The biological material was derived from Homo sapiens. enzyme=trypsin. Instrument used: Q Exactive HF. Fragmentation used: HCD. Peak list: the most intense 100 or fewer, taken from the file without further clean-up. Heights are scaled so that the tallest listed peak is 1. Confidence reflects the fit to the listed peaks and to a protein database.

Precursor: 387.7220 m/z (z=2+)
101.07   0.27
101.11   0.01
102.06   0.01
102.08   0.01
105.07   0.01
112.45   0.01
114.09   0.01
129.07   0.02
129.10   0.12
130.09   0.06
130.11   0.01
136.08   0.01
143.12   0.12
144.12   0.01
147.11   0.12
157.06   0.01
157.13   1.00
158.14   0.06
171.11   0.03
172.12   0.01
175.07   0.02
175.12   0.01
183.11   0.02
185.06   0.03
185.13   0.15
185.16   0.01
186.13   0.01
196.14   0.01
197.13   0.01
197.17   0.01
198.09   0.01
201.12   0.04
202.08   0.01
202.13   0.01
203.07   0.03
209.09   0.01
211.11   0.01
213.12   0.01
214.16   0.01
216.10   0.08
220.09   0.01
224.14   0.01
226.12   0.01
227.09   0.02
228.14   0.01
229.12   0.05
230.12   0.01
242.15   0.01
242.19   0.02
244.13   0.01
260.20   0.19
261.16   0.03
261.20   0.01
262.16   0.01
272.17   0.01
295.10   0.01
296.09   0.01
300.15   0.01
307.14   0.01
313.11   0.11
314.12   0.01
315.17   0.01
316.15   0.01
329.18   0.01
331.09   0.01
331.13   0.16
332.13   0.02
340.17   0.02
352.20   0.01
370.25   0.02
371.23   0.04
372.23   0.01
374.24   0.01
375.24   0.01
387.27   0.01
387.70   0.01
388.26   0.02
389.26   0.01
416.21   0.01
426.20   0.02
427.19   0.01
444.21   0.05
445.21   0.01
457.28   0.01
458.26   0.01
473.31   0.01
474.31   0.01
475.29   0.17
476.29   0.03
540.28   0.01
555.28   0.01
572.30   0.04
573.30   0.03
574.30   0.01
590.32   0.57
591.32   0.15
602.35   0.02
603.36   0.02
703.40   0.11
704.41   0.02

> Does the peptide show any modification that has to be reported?
No modifications to list.

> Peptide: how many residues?
Residue count: 7.

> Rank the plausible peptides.
1. ALDTLNK (confidence 0.99)

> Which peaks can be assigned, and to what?
y1 at 147.11 | y2 at 261.16 | y3 at 374.24 | y4 at 475.29 | y5 at 590.32 | y6 at 703.40 | y6^2+ at 352.20 | b2 at 185.13 | b3 at 300.15 | y1-18 at 129.10 | y1-17 at 130.09 | y2-17 at 244.13 | y4-18 at 457.28 | y4-17 at 458.26 | y5-18 at 572.30 | a2 at 157.13 | int LD-28 at 201.12 | int LN at 228.14 | int LD at 229.12 | int TLN at 329.18 | int DTLN at 444.21 | K immonium at 101.11 | y1-18 isotope at 130.11 | a2 isotope at 158.14 | b2 isotope at 186.13 | int LD-28 isotope at 202.13 | int LD isotope at 230.12 | y2 isotope at 262.16 | int DTLN isotope at 445.21 | y4 isotope at 476.29 | y5 isotope at 591.32 | y6 isotope at 704.41